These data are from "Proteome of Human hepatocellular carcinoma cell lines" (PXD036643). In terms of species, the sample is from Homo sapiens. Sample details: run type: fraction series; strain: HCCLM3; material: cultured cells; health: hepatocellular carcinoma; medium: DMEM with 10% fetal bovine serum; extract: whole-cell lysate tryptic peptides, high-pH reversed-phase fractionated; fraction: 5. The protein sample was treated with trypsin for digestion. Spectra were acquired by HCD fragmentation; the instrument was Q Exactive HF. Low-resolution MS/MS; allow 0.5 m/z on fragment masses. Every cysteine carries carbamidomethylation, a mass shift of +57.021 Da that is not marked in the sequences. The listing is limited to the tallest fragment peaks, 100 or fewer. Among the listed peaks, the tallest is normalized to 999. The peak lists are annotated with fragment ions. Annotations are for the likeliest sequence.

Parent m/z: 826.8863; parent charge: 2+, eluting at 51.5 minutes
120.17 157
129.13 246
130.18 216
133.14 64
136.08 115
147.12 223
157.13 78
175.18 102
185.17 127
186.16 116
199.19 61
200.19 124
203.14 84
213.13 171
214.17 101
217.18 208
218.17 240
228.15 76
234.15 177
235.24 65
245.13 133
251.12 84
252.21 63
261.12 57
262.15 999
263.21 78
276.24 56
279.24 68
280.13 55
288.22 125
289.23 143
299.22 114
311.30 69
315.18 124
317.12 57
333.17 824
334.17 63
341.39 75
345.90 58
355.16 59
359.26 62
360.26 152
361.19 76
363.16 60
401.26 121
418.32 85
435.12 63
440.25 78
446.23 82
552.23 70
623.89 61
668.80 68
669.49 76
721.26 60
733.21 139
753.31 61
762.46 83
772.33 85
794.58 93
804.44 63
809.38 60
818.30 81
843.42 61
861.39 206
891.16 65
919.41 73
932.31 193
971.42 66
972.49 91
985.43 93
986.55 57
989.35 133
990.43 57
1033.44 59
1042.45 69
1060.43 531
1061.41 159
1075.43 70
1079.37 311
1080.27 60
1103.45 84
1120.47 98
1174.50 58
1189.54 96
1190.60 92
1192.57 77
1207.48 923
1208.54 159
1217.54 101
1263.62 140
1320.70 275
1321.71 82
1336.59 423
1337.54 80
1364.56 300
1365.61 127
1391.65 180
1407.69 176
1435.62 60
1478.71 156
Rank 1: no peptide assigned
Measured neutral mass: 1651.758 Da